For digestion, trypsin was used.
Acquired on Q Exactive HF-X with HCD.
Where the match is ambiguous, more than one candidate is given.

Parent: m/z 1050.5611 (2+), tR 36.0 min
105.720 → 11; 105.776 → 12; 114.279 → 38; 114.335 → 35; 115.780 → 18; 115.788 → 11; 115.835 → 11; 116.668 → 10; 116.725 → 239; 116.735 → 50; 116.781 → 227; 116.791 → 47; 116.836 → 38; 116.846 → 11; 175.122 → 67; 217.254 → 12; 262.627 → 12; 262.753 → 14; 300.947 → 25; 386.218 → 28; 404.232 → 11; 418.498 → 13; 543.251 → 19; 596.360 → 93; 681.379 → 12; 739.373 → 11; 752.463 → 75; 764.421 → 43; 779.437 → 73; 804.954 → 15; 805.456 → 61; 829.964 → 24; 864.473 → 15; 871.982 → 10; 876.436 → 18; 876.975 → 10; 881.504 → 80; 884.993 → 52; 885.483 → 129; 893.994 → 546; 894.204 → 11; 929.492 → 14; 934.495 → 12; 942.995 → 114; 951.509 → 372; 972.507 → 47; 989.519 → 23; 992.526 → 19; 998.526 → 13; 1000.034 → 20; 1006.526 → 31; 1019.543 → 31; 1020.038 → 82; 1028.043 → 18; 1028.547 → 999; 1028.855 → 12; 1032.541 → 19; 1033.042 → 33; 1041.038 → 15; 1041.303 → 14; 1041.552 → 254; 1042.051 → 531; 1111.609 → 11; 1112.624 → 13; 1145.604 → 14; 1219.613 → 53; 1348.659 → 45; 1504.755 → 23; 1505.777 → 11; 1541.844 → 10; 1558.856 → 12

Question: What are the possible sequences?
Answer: TPDQTPVHITEERPLPNR
Estimated probability: 99%

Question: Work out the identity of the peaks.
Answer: y1+ = 175.122; y3+ = 386.218; y5+ = 596.360; y6+ = 752.463; y7+ = 881.504; y9+ = 1111.609; y11++ = 681.379; y13++ = 779.437; y14++ = 829.964; y15++ = 893.994; y16++ = 951.509; y17++ = 1000.034; b5+ = 543.251; b7+ = 739.373; b8+ = 876.436; b9+ = 989.519; b11+ = 1219.613; b12+ = 1348.659; b13+ = 1504.755; y7-NH3+ = 864.473; y15-H2O++ = 884.993; y15-NH3++ = 885.483; y16-NH3++ = 942.995; p-H2O++ = 1041.552; p-NH3++ = 1042.051

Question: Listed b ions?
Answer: b5, b7, b8, b9, b11, b12 and b13.

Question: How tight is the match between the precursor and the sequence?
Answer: The calculated m/z is 1050.5453, so the error is +15.1 ppm.

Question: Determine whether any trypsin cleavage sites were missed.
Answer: Count: 0.